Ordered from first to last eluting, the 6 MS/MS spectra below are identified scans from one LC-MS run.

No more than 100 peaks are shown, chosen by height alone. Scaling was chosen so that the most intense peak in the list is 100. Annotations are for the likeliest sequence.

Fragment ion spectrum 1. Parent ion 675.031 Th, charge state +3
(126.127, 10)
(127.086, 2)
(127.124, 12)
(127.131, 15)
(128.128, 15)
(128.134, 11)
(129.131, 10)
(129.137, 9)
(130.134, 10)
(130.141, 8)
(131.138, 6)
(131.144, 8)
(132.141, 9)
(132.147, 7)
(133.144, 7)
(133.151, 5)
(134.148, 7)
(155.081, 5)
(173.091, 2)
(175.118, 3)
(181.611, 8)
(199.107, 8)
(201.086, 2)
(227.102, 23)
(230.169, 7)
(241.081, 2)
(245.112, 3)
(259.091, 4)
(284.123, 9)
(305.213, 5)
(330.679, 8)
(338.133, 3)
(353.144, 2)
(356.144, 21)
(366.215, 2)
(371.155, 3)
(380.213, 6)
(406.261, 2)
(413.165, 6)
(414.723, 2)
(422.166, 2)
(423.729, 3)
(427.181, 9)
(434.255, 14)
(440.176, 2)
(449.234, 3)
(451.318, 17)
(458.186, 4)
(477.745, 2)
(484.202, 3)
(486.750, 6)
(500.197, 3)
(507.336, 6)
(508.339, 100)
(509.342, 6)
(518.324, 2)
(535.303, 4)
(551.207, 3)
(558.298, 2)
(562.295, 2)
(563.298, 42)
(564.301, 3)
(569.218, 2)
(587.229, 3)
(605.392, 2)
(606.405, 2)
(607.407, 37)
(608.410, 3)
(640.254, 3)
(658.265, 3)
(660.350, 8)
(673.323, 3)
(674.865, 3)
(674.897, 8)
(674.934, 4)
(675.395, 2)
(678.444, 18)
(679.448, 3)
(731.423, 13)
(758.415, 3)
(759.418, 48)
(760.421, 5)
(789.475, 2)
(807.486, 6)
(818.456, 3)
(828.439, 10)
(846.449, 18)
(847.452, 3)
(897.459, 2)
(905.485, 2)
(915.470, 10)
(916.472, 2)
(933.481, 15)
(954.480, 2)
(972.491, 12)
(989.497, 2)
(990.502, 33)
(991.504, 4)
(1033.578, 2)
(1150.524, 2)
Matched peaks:
451.318	y1
508.339	y2
607.407	y3
678.444	y4
807.486	y5
1033.578	y7
434.255	b1
563.298	b2
660.350	b3
759.418	b4
846.449	b5
933.481	b6
990.502	b7
789.475	y5-H2O
828.439	b5-H2O
915.470	b6-H2O
972.491	b7-H2O
406.261	a1
535.303	a2
731.423	a4
818.456	a5
905.485	a6
127.086	GP-CO internal
155.081	GP internal
173.091	EA-CO internal
199.107	EP-CO internal
201.086	EA internal
227.102	EP internal
241.081	EE-H2O internal
259.091	EE internal
284.123	GPE internal
338.133	PEE-H2O internal
356.144	PEE internal
371.155	SGPE internal
413.165	GPEE internal
427.181	PEEA internal
305.213	intact tag
126.127	tag reporter
127.124	tag reporter
127.131	tag reporter
128.128	tag reporter
128.134	tag reporter
129.131	tag reporter
129.137	tag reporter
130.134	tag reporter
130.141	tag reporter
131.138	tag reporter
131.144	tag reporter
132.141	tag reporter
132.147	tag reporter
133.144	tag reporter
133.151	tag reporter
134.148	tag reporter
509.342	y2 13C
564.301	b2 13C
608.410	y3 13C
679.448	y4 13C
760.421	b4 13C
847.452	b5 13C
916.472	b6-H2O 13C
991.504	b7 13C
Candidate: [+304.2071]-EEPVSSGPEEAVGK[+304.2071]
Conf.: 0.99
Molecular formula: C75[13C]14H145N17[15N]4O31

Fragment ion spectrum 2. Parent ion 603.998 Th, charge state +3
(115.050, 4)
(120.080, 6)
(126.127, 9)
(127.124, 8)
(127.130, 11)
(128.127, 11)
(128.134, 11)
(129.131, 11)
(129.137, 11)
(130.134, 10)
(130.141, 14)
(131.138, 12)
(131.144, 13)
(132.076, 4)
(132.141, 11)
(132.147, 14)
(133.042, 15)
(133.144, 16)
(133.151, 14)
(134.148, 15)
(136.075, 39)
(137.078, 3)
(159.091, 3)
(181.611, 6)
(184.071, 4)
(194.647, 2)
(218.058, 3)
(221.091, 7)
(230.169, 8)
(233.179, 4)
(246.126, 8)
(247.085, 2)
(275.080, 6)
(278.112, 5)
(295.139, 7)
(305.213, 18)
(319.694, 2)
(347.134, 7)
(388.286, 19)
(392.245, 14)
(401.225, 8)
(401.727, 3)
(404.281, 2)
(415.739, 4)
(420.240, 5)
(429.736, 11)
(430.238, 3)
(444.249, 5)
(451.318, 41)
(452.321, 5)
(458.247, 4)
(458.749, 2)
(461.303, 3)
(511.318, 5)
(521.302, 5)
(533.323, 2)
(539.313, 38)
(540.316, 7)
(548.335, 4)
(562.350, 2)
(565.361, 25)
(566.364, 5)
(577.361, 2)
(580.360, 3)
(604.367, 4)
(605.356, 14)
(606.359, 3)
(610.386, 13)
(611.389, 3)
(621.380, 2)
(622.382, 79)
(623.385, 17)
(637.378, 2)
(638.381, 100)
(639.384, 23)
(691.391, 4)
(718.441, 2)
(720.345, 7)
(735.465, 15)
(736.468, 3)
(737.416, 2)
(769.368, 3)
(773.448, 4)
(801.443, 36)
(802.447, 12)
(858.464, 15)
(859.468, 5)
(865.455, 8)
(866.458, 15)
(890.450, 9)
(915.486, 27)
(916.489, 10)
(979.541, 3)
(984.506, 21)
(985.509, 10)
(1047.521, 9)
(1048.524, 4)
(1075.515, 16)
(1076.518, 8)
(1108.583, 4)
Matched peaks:
451.318	y1
565.361	y2
622.382	y3
735.465	y4
392.245	b1
539.313	b2
638.381	b3
801.443	b4
858.464	b5
915.486	b6
1075.515	b7
548.335	y2-NH3
604.367	y3-H2O
718.441	y4-NH3
521.302	b2-H2O
511.318	a2
610.386	a3
773.448	a4
1047.521	a7
115.050	GG internal
218.058	GC[+57.0215] internal
221.091	YG internal
275.080	GGC[+57.0215] internal
278.112	YGG internal
120.080	F immonium
133.042	C(cam) immonium
136.075	Y immonium
305.213	intact tag
126.127	tag reporter
127.124	tag reporter
127.130	tag reporter
128.127	tag reporter
128.134	tag reporter
129.131	tag reporter
129.137	tag reporter
130.134	tag reporter
130.141	tag reporter
131.138	tag reporter
131.144	tag reporter
132.141	tag reporter
132.147	tag reporter
133.144	tag reporter
133.151	tag reporter
134.148	tag reporter
137.078	Y immonium 13C
452.321	y1 13C
540.316	b2 13C
566.364	y2 13C
611.389	a3 13C
623.385	y3 13C
639.384	b3 13C
736.468	y4 13C
802.447	b4 13C
859.468	b5 13C
916.489	b6 13C
1048.524	a7 13C
1076.518	b7 13C
Candidate: [+304.2071]-SFVYGGC[+57.0215]LGNK[+304.2071]
Conf.: 0.99
Molecular formula: C69[13C]14H130N16[15N]4O22S

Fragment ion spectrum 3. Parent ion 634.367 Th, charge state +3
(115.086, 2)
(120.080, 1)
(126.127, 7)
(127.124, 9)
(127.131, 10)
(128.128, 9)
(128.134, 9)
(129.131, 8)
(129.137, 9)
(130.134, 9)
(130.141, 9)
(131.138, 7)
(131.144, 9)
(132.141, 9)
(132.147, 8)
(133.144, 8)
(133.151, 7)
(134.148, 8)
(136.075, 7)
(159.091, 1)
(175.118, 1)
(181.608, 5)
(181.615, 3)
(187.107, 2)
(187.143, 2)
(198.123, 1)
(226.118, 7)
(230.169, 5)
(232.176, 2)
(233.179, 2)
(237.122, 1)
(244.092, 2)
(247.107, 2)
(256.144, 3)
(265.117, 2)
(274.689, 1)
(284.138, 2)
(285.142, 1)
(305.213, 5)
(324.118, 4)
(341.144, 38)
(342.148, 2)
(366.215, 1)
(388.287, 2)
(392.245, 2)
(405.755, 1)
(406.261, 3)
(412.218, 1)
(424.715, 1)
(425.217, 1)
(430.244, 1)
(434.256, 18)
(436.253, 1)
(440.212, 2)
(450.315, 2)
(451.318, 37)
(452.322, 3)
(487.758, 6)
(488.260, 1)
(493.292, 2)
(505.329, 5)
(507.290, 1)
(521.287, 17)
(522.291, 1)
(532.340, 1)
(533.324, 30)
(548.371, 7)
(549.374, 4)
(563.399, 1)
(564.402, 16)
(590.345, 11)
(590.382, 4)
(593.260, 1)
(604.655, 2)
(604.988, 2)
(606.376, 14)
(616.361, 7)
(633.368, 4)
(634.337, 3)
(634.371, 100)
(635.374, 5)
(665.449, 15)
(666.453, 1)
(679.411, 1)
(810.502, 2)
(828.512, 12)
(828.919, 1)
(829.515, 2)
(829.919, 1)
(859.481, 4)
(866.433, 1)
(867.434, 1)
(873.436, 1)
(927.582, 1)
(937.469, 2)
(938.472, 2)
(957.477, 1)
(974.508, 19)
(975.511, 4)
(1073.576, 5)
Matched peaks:
451.318	y1
564.402	y2
665.449	y3
828.512	y4
927.582	y5
392.245	b1
521.287	b2
859.481	b5
974.508	b6
1073.576	b7
810.502	y4-H2O
405.755	y4-H2O 2+
616.361	b3-H2O
957.477	b6-NH3
493.292	a2
606.376	a3
198.123	PQ-CO internal
226.118	PQ internal
237.122	YT-CO internal
244.092	QD internal
247.107	YT-H2O internal
265.117	YT internal
341.144	PQD internal
440.212	PQDV internal
136.075	Y immonium
305.213	intact tag
126.127	tag reporter
127.124	tag reporter
127.131	tag reporter
128.128	tag reporter
128.134	tag reporter
129.131	tag reporter
129.137	tag reporter
130.134	tag reporter
130.141	tag reporter
131.138	tag reporter
131.144	tag reporter
132.141	tag reporter
132.147	tag reporter
133.144	tag reporter
133.151	tag reporter
134.148	tag reporter
342.148	PQD internal 13C
452.322	y1 13C
522.291	b2 13C
666.453	y3 13C
829.515	y4 13C
975.511	b6 13C
Candidate: [+304.2071]-SELPQDVYTIK[+304.2071]
Conf.: 0.99
Molecular formula: C74[13C]14H143N15[15N]4O26

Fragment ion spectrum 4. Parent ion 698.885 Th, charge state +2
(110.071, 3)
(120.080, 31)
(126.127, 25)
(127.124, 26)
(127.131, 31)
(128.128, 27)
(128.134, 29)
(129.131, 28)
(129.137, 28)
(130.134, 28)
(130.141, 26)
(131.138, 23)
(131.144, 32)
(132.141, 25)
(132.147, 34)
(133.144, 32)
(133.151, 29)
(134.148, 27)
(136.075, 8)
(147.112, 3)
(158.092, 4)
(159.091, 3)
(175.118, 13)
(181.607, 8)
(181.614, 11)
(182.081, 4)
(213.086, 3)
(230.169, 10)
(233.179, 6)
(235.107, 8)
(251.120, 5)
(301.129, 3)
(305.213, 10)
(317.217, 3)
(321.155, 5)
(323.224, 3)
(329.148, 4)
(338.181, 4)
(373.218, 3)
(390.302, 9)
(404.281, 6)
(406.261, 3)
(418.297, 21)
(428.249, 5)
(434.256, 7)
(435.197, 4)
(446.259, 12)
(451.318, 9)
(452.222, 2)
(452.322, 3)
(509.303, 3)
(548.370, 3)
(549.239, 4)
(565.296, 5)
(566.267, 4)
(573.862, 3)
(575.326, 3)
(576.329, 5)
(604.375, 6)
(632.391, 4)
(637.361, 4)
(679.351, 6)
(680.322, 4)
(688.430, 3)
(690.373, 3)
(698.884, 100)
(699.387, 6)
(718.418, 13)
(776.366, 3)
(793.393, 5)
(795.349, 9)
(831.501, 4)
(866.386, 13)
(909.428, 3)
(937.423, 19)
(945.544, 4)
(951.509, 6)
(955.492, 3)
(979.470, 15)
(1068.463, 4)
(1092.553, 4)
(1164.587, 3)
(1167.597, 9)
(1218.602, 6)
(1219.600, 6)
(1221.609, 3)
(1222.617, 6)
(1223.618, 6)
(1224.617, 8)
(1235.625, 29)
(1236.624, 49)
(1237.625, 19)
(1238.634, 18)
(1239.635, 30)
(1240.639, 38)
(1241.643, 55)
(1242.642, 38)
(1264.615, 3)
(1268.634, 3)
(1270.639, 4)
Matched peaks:
175.118	y1
338.181	y2
452.222	y3
566.267	y4
679.351	y5
793.393	y6
979.470	y7
418.297	b1
604.375	b2
718.418	b3
831.501	b4
945.544	b5
158.092	y1-NH3
321.155	y2-NH3
435.197	y3-NH3
549.239	y4-NH3
776.366	y6-NH3
390.302	a1
690.373	prec-NH3 2+
698.884	prec 2+
136.075	Y immonium
159.091	W immonium
305.213	intact tag
126.127	tag reporter
127.124	tag reporter
127.131	tag reporter
128.128	tag reporter
128.134	tag reporter
129.131	tag reporter
129.137	tag reporter
130.134	tag reporter
130.141	tag reporter
131.138	tag reporter
131.144	tag reporter
132.141	tag reporter
132.147	tag reporter
133.144	tag reporter
133.151	tag reporter
134.148	tag reporter
699.387	prec 2+ 13C
Candidate: [+304.2071]-LWNLNNYR
Conf.: 0.99
Molecular formula: C58[13C]7H98N16[15N]2O16

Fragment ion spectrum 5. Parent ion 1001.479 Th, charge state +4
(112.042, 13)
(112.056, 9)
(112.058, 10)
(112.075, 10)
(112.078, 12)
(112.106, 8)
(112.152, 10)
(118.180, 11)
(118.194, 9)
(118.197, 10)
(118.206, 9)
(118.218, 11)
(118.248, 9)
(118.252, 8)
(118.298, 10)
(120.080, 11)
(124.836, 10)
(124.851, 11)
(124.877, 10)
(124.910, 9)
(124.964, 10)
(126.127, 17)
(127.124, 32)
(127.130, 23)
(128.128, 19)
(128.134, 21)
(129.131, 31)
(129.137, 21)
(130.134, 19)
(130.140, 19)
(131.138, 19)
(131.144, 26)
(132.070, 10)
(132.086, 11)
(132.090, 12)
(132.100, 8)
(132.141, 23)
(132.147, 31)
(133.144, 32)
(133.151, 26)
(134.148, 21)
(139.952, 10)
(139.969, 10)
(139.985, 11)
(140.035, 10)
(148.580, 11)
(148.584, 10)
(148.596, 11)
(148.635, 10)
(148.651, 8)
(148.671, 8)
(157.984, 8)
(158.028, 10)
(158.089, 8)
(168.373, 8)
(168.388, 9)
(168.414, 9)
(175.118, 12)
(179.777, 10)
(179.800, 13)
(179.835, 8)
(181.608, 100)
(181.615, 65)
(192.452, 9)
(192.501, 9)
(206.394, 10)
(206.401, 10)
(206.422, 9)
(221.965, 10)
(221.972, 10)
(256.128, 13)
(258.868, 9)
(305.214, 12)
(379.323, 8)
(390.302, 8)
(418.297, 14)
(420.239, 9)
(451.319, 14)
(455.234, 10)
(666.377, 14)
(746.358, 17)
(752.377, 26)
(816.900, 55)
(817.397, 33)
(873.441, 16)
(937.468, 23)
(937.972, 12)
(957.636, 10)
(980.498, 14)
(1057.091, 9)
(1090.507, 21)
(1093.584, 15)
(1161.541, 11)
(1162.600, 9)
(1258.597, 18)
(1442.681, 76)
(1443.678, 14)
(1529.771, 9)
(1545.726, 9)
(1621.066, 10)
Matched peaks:
175.118	y1
746.358	y6
1090.507	y9
1161.541	y10
1258.597	y11
1442.681	y13
420.239	b1
666.377	b3
980.498	b6
1093.584	b7
752.377	b10 2+
816.900	b11 2+
873.441	b12 2+
937.468	b13 2+
1162.600	b8-H2O
256.128	APS internal
120.080	F immonium
305.214	intact tag
126.127	tag reporter
127.124	tag reporter
127.130	tag reporter
128.128	tag reporter
128.134	tag reporter
129.131	tag reporter
129.137	tag reporter
130.134	tag reporter
130.140	tag reporter
131.138	tag reporter
131.144	tag reporter
132.141	tag reporter
132.147	tag reporter
133.144	tag reporter
133.151	tag reporter
134.148	tag reporter
817.397	b11 2+ 13C
937.972	b13 2+ 13C
1443.678	y13 13C
Candidate: [+304.2071]-DFVNEAISHWELQSEGGQSAAPSPASWAC[+57.0215]SPNLR
Conf.: 0.90
Molecular formula: C168[13C]7H261N47[15N]2O57S

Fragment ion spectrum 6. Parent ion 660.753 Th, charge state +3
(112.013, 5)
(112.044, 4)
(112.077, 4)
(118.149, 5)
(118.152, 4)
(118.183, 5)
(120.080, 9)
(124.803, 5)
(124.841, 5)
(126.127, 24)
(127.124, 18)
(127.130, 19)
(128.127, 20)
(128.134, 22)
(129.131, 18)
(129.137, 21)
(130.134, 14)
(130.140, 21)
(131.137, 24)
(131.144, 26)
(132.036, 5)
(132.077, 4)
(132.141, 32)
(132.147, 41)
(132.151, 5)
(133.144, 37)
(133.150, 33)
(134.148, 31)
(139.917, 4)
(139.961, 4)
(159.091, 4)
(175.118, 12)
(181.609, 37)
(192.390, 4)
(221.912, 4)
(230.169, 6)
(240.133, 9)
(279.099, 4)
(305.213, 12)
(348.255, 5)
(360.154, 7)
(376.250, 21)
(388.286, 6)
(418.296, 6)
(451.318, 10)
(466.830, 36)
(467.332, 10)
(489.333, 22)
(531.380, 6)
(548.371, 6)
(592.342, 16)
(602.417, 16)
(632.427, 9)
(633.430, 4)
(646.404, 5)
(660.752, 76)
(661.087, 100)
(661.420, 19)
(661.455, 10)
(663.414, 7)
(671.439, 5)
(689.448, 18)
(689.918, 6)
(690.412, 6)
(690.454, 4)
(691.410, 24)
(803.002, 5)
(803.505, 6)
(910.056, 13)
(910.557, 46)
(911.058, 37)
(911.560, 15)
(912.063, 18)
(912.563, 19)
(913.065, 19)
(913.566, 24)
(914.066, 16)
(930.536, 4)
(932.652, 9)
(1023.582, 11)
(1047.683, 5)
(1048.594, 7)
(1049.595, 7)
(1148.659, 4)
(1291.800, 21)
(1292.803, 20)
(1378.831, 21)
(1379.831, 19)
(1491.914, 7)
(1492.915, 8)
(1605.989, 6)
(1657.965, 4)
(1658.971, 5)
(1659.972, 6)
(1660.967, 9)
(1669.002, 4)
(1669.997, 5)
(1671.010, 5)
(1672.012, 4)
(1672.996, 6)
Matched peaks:
175.118	y1
932.652	y5
466.830	y5 2+
1047.683	y6
1291.800	y8
646.404	y8 2+
1378.831	y9
689.918	y9 2+
1491.914	y10
803.002	y11 2+
376.250	b1
489.333	b2
602.417	b3
689.448	b4
1048.594	b7
671.439	b4-H2O
348.255	a1
661.455	a4
660.752	prec 3+
360.154	PFD internal
120.080	F immonium
305.213	intact tag
126.127	tag reporter
127.124	tag reporter
127.130	tag reporter
128.127	tag reporter
128.134	tag reporter
129.131	tag reporter
129.137	tag reporter
130.134	tag reporter
130.140	tag reporter
131.137	tag reporter
131.144	tag reporter
132.141	tag reporter
132.147	tag reporter
132.151	tag reporter
133.144	tag reporter
133.150	tag reporter
134.148	tag reporter
467.332	y5 2+ 13C
661.087	prec 3+ 13C
661.420	prec 3+ 13C2
690.454	b4 13C
803.505	y11 2+ 13C
1049.595	b7 13C
1292.803	y8 13C
1379.831	y9 13C
1492.915	y10 13C
Candidate: [+304.2071]-ALISPFDVIK[+304.2071]IR
Conf.: 0.99
Molecular formula: C81[13C]14H160N18[15N]4O22

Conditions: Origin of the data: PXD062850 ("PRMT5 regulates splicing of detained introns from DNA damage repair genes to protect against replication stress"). Sample origin: Homo sapiens. Conditions of this sample: material: Merkel cell carcinoma cells. Cleaved with trypsin. The mass spectrometer used was Orbitrap Eclipse, with HCD as the fragmentation method.